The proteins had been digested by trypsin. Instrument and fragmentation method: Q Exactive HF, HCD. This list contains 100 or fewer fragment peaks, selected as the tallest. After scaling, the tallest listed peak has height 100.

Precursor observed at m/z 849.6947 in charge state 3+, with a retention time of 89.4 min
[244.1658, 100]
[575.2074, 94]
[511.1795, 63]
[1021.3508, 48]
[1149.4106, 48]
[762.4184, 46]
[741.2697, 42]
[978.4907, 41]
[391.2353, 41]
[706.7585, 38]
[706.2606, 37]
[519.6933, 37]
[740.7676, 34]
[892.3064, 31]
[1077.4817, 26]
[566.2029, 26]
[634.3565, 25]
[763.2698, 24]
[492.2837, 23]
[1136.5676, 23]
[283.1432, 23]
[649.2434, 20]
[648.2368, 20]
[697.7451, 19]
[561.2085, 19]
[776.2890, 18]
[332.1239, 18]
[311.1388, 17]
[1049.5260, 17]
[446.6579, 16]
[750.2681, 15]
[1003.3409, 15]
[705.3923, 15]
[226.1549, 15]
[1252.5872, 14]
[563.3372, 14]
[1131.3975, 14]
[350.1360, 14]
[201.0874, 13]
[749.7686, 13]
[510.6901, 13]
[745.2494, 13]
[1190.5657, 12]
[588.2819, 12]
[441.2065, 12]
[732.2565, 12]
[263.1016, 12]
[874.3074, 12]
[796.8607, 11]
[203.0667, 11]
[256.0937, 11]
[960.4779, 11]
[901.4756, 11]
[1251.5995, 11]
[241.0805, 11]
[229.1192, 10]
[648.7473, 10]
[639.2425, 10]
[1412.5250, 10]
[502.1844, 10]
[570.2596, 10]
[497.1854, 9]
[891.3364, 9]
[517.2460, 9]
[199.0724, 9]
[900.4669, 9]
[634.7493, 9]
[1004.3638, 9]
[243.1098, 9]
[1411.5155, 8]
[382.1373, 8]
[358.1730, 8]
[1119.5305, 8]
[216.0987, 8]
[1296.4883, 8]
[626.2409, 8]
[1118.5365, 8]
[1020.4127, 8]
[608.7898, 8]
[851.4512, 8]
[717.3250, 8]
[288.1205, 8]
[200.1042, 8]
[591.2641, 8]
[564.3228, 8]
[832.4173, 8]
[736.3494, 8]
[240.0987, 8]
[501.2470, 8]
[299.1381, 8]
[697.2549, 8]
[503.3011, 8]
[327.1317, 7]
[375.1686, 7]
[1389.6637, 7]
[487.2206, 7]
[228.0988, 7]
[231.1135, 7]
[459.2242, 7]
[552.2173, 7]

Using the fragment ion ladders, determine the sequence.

Taking the precursor at m/z 849.6947 with its charge of 3+, we get a neutral mass of 2546.062 Da.

y series from the C-terminal end, starting value H2O + H+ (19.018):
y2 244.1658: +225.1480 = a gap (could be K + P, in either order)
y3 391.2353: +147.0695 = F
y4 492.2837: +101.0484 = T
y6 634.3565: +142.0728 = maybe A + A
y7 705.3923: +71.0358 = A
y8 762.4184: +57.0261 = G
y10 978.4907: +216.0723 = a gap (could be D + T, or E + S, in either order)
y11 1049.5260: +71.0353 = A
y12 1136.5676: +87.0416 = S
y13 1251.5995: +115.0319 = D
From the final y ion to the whole peptide (MH+): 1295.47 = an unassigned stretch

b series read N-terminus first; origin at a proton (1.007):
b ion 511.1795: +510.1722 = an unassigned stretch
b ion 648.2368: +137.0573 = H
b ion 763.2698: +115.0330 = D
b ion 892.3064: +129.0366 = E
b ion 1021.3508: +129.0444 = E
b ion 1149.4106: +128.0598 = Q
b ion 1296.4883: +147.0777 = F
b ion 1411.5155: +115.0272 = D

These singly charged ions give only part of the sequence: [gap 510.1722]HDEEQFDSA[gap 216.0723]GA[gap 142.0728]TF[gap 225.1480].

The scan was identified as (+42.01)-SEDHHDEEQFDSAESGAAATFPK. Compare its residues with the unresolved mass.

510.1722 Da is (+42.01)-SEDH, whose residues add up to 510.171.
216.0723 Da is ES, whose residues add up to 216.075.
142.0728 Da is AA, whose residues add up to 142.074.
225.1480 Da is PK, whose residues add up to 225.148.
Its calculated mass is 2546.047 Da, and the precursor gives 2546.062.

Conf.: 99%
Labelled peaks:
y2 244.17
y3 391.24
y4 492.28
y6 634.36
y7 705.39
y8 762.42
y10 978.49
y11 1049.53
y12 1136.57
y13 1251.60
b4 511.18
b4(2+) 256.09
b5 648.24
b6 763.27
b6(2+) 382.14
b7 892.31
b7(2+) 446.66
b8 1021.35
b9 1149.41
b9(2+) 575.21
b10 1296.49
b10(2+) 648.75
b11 1411.52
b11(2+) 706.26
b12(2+) 749.77
y2-H2O 226.15
y9-NH3 832.42
y10-H2O 960.48
y12-H2O 1118.54
y12-NH3 1119.53
b2-H2O 241.08
b6-H2O 745.25
b7-H2O 874.31
b8-H2O 1003.34
b9-H2O 1131.40
b9-H2O(2+) 566.20
b11-H2O(2+) 697.25
b11-NH3(2+) 697.75
b12-H2O(2+) 740.77
b12-NH3(2+) 741.27
b13-H2O(2+) 776.29
int(GAA) 200.10
int(AE) 201.09
int(DS) 203.07
int(SGA) 216.10
int(FD) 263.10
int(SAE) 288.12
int(FDS-H2O) 332.12
int(FDS) 350.14
b11(2+)+i 706.76
b12(2+)+i 750.27
b11+i 1412.53